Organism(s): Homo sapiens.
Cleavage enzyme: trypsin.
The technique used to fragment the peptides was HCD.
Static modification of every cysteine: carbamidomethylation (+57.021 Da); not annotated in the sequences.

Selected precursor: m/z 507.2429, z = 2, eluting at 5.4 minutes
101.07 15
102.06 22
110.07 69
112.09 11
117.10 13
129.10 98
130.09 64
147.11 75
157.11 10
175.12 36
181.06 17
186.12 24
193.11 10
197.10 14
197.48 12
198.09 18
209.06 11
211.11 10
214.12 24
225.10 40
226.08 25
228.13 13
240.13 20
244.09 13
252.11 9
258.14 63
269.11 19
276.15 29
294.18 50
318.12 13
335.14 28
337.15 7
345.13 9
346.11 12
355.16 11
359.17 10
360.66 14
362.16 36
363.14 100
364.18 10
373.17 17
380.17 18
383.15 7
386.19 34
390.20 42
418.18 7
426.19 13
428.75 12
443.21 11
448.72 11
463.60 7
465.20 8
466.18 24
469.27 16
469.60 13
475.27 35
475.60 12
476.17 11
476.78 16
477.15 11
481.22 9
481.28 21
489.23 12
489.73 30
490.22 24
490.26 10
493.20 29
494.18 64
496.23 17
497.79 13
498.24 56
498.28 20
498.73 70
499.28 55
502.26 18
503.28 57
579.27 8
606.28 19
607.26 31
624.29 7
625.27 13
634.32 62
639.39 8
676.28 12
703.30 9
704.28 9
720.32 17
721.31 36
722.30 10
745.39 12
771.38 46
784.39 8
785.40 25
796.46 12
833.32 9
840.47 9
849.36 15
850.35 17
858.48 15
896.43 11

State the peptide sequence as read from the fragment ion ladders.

The 2+ precursor ion, m/z 507.2429, has neutral mass 1012.471 Da.

The y ions, taken from the C-terminus, build up from water plus a proton (19.018):
y1 147.11: +128.09 = K
y2 276.15: +129.04 = E
y3 390.20: +114.05 = N
y4 503.28: +113.08 = L/I
y5 634.32: +131.04 = M
y6 771.38: +137.06 = H
Gap between the last y ion and the whole peptide (MH+): 242.10 = a gap that could be N + Q

b ladder (N-terminus first), start = proton (1.007):
b? 380.17: +379.16 = a gap of unknown composition
b? 624.29: +244.12 = a gap that could be F + P, or L/I + M
Going from the last b ion to the whole peptide (MH+ minus water): 371.18 = a gap of unknown composition

From these steps alone: <242.10>HMLNEK. L is written for L/I.

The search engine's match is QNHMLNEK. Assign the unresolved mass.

QN accounts for the 242.10 gap (calc. 242.102).
The whole peptide comes to 1012.476 Da, against 1012.471 measured.

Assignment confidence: 99%
Ion assignments: a1 at 101.07, immonium E at 102.06, immonium H at 110.07, y1-H2O at 129.10, y1-NH3 at 130.09, y1 at 147.11, b2-H2O at 225.10, b2-NH3 at 226.08, internal LN at 228.13, internal NE at 244.09, internal NH at 252.11, y2-H2O at 258.14, internal HM at 269.11, y2 at 276.15, internal MLN at 359.17, b6-H2O^2+ at 360.66, b3-H2O at 362.16, b3-NH3 at 363.14, y3-NH3 at 373.17, b3 at 380.17, internal NHM at 383.15, y6^2+ at 386.19, y3 at 390.20, y7^2+ at 443.21, b4-H2O at 493.20, b4-NH3 at 494.18, internal NHML at 496.23, precursor-H2O^2+ at 498.24, precursor-NH3^2+ at 498.73, y4 at 503.28, b5-H2O at 606.28, b5-NH3 at 607.26, b5 at 624.29, y5 at 634.32, b6-H2O at 720.32, b6-NH3 at 721.31, y6 at 771.38, b7-H2O at 849.36, b7-NH3 at 850.35